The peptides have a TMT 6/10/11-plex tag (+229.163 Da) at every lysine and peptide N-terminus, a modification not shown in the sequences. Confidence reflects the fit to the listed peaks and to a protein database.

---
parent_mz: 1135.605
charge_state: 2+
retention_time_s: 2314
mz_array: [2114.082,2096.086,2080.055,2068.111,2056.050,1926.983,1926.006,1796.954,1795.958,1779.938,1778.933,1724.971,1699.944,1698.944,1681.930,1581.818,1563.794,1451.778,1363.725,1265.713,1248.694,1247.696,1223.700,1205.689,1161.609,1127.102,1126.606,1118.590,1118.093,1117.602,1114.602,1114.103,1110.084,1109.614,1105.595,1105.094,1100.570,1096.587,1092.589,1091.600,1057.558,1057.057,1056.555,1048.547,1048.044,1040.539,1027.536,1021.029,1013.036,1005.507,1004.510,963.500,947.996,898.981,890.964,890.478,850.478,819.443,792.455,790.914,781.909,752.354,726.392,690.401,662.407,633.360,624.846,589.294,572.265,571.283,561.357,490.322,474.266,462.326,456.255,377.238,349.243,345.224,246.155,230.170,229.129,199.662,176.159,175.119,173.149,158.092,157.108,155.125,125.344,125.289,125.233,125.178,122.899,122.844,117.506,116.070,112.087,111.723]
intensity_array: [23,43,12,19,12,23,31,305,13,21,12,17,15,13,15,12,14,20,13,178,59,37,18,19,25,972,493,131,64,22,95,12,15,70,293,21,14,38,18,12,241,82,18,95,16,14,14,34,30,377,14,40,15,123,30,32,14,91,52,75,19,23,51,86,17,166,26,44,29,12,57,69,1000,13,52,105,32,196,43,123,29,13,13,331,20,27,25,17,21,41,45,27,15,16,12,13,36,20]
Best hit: FLAEEADRKYDEVAR (confidence 90%)
Modified residues: only the fixed ones
Formula: C95[13C]8H162N24[15N]2O31
Theoretical neutral mass: 2269.2108 Da
Share of listed intensity explained: 78%
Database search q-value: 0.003
From protein: Tropomyosin (A4URH3)
Residues whose order the peaks leave open: none
Fragment matches: 112.087 Imm-R-NH3, 157.108 y1-H2O, 158.092 y1-NH3, 175.119 y1, 229.129 y2-NH3, 230.170 whole tag, 246.155 y2, 345.224 y3, 349.243 a1, 377.238 b1, 456.255 y4-H2O, 462.326 a2, 474.266 y4, 490.322 b2, 561.357 b3, 571.283 y5-H2O, 572.265 y5-NH3, 589.294 y5, 624.846 y8-NH3²⁺, 633.360 y8²⁺, 662.407 a4, 690.401 b4, 726.392 y10²⁺, 752.354 y6, 781.909 y11-H2O²⁺, 790.914 y11²⁺, 792.455 int DRKY, 819.443 b5, 890.478 b6, 898.981 b11²⁺, 963.500 b12²⁺, 1005.507 b7, 1013.036 b13²⁺, 1048.547 b14²⁺, 1091.600 y7-H2O, 1092.589 y7-NH3, 1109.614 y7, 1126.606 precursor-H2O²⁺, 1127.102 precursor-NH3²⁺, 1161.609 b8, 1247.696 y8-H2O, 1248.694 y8-NH3, 1265.713 y8, 1363.725 y9-NH3, 1451.778 y10, 1563.794 y11-NH3, 1681.930 b10, 1778.933 b11-H2O, 1779.938 b11-NH3, 1796.954 b11, 1926.006 b12, 2068.111 a14, 2096.086 b14

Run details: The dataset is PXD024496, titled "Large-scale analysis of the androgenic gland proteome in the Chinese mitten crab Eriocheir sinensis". Material from Eriocheir sinensis was analysed. The sample: material: androgenic gland. Peptides were produced with trypsin as the protease. Tandem mass spectra were obtained on Q Exactive HF by means of HCD fragmentation.